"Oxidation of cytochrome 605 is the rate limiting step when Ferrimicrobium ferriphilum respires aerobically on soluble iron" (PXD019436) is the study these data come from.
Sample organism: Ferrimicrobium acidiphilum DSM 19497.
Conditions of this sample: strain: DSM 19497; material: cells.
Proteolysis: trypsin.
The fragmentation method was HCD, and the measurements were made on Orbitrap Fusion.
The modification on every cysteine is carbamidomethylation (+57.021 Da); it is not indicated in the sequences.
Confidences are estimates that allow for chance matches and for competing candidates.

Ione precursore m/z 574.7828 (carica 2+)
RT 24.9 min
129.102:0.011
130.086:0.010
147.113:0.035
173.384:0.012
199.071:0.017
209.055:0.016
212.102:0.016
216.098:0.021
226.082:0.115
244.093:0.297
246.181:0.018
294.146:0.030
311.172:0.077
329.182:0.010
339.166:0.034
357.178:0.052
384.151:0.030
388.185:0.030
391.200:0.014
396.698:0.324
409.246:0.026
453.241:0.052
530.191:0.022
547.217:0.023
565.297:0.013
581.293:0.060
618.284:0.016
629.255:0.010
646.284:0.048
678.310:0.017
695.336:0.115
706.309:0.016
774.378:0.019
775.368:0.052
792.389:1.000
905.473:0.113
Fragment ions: 129.10 y1-H2O+; 130.09 y1-NH3+; 147.11 y1+; 212.10 int(PN); 216.10 a2+; 226.08 b2-H2O+; 244.09 b2+; 246.18 y2+; 329.18 a3+; 339.17 b3-H2O+; 357.18 b3+; 384.15 int(PNGD); 388.19 y7-NH3++; 396.70 y7++; 409.25 y3+; 453.24 y8++; 547.22 int(PNGDY); 581.29 y5+; 646.28 int(PNGDYV); 678.31 y6-NH3+; 695.34 y6+; 774.38 y7-H2O+; 775.37 y7-NH3+; 792.39 y7+; 905.47 y8+
Top hit: ENLPNGDYVK 99%
PTMs: none; Molecular formula: C50H77N13O18; Calculated monoisotopic mass: 1147.5510 Da; Intensity explained: 91%; Protein's organism: Ferrimicrobium acidiphilum; Observed mass: 1147.551 Da; Stretches of unproven order: E1-N2, G6-D7